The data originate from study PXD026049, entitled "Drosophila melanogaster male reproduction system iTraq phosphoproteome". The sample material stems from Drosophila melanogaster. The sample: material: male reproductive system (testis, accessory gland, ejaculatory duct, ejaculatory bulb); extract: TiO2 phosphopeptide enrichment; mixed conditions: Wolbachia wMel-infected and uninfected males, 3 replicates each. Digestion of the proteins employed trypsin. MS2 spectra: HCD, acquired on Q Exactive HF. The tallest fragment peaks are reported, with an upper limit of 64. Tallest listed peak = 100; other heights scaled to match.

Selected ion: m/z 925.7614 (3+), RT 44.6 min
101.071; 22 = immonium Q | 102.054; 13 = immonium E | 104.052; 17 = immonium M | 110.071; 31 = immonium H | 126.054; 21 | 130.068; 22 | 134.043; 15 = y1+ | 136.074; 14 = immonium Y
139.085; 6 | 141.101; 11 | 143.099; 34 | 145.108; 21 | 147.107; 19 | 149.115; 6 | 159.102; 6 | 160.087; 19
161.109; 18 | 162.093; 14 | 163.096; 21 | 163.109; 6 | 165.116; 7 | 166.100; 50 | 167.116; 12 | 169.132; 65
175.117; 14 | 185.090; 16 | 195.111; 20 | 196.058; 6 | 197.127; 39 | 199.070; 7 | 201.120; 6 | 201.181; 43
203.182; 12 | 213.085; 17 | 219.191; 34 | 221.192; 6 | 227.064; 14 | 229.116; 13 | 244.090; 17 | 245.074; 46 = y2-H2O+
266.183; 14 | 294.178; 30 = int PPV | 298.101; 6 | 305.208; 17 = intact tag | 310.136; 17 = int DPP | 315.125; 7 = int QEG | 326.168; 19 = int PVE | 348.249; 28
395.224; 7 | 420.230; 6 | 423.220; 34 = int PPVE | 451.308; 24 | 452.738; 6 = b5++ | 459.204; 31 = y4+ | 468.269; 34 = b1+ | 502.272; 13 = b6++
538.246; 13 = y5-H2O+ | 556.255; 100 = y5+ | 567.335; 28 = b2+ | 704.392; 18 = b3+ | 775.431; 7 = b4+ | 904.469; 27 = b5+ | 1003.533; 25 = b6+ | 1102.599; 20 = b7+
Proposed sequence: [+304.2054]-YVHAEVVQEGNEDMAQDPPVED, 0.90
Modifications: an iTRAQ 8-plex tag on the N-terminus | Formula: C111[13C]7H179N30[15N]O44S | Calculated monoisotopic mass: 2774.2648 Da | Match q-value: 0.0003 | Protein: IP03738p (CG15780, Q9W4B0) | Taxon: Drosophila melanogaster | Observed mass: 2774.262 Da | Stretches of unproven order: Q8-D17, P19-E21